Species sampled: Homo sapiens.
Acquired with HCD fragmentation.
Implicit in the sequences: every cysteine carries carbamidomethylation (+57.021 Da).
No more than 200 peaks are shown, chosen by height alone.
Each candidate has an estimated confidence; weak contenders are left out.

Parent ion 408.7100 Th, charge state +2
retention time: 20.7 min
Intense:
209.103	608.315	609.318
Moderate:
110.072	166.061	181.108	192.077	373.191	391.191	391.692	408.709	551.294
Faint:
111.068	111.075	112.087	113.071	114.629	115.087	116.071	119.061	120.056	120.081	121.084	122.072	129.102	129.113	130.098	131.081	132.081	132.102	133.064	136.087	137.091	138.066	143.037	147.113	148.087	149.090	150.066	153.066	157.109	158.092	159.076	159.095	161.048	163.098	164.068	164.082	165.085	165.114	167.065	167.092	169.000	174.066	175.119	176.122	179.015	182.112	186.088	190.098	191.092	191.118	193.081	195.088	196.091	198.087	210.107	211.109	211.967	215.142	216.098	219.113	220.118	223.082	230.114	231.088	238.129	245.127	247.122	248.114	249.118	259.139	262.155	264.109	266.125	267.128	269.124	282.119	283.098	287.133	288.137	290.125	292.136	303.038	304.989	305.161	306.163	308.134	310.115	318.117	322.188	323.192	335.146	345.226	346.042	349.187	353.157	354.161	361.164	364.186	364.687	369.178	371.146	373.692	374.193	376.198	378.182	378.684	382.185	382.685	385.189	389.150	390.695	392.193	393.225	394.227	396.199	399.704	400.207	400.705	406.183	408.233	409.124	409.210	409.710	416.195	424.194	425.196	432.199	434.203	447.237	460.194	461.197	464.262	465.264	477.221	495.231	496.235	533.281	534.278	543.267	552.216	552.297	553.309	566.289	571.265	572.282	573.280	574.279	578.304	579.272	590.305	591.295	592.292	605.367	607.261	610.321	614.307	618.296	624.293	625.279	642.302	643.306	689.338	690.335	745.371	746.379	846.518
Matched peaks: 175.119 y1 +R; 322.188 y2 +F; 393.225 y3 +A; 464.262 y4 +A; 551.294 y5 +S; 608.315 y6 +G; 745.371 y7 +H; 373.191 y7²⁺; 209.103 b2 +AH; 266.125 b3 +G; 353.157 b4 +S; 424.194 b5 +A; 495.231 b6 +A; 642.302 b7 +F; 157.109 y1-H2O; 158.092 y1-NH3; 305.161 y2-NH3; 376.198 y3-NH3; 447.237 y4-NH3; 533.281 y5-H2O; 590.305 y6-H2O; 591.295 y6-NH3; 364.186 y7-H2O²⁺; 191.092 b2-H2O; 248.114 b3-H2O; 335.146 b4-H2O; 406.183 b5-H2O; 477.221 b6-H2O; 624.293 b7-H2O; 181.108 a2; 238.129 a3; 396.199 a5; 614.307 a7; 399.704 prec-H2O²⁺; 408.709 prec²⁺; 131.081 internal-SA-CO; 159.076 internal-SA; 167.092 internal-HG-CO; 191.118 internal-AF-CO; 195.088 internal-HG; 198.087 internal-GSA-H2O; 216.098 internal-GSA; 219.113 internal-AF; 230.114 internal-SAA; 264.109 internal-HGS-H2O; 282.119 internal-HGS; 287.133 internal-GSAA; 110.072 immonium H; 112.087 immonium R-NH3; 120.081 immonium F; 129.113 immonium R; 111.075 immonium H iso1; 121.084 immonium F iso1; 159.095 y1-NH3 iso1; 176.122 y1 iso1; 182.112 a2 iso1; 196.091 internal-HG iso1; 210.107 b2 iso1; 211.109 b2 iso2; 220.118 internal-AF iso1; 249.118 b3-H2O iso1; 267.128 b3 iso1; 288.137 internal-GSAA iso1; 306.163 y2-NH3 iso1; 323.192 y2 iso1; 354.161 b4 iso1; 364.687 y7-H2O²⁺ iso1; 373.692 y7²⁺ iso1; 374.193 y7²⁺ iso2; 394.227 y3 iso1; 400.207 prec-H2O²⁺ iso1; 400.705 prec-H2O²⁺ iso2; 409.210 prec²⁺ iso1; 409.710 prec²⁺ iso2; 425.196 b5 iso1; 465.264 y4 iso1; 496.235 b6 iso1; 552.297 y5 iso1; 609.318 y6 iso1; 610.321 y6 iso2; 643.306 b7 iso1; 746.379 y7 iso1
Candidate sequences:
#1 AHGSAAFR - 99%
Modified residues: none
Chemical formula: C35H53N13O10
Calculated mass: 815.4038 Da
Precursor error: +2.0 ppm
Intensity explained: 75%
Organism: Homo sapiens
Measured neutral mass: 815.405 Da
Stretches of unproven order: none